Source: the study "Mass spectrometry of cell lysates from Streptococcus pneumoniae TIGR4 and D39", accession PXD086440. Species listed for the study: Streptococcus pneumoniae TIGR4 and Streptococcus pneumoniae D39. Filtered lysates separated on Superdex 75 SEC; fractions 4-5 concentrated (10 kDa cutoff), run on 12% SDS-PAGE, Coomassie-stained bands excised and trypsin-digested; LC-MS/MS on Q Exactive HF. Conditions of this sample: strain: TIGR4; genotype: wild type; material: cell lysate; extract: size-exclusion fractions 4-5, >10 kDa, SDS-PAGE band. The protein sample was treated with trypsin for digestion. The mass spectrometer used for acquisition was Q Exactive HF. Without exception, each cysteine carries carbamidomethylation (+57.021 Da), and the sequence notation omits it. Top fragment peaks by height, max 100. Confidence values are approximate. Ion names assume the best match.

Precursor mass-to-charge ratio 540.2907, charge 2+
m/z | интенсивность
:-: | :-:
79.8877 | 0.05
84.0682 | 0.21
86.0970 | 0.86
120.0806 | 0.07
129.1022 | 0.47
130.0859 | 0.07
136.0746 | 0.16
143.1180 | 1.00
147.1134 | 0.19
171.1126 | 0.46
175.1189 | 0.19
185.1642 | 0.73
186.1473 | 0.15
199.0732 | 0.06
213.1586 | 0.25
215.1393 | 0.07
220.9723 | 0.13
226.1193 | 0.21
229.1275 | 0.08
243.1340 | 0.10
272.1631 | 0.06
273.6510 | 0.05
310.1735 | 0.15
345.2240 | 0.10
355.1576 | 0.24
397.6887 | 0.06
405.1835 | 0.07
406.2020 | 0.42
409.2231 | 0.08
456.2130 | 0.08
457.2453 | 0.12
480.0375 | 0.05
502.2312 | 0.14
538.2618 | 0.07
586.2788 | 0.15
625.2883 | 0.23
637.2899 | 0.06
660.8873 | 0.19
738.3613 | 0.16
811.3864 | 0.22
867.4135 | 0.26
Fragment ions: 175.12 y1+, 409.22 y3+, 538.26 y4+, 625.29 y5+, 867.41 y7+, 213.16 b2+, 229.13 y2-NH3+, 185.16 a2+, 86.10 Imm-L/I, 136.07 Imm-Y
Interpretation: VIELSEYAR (0.99)
Molecular formula: C48H78N12O16 | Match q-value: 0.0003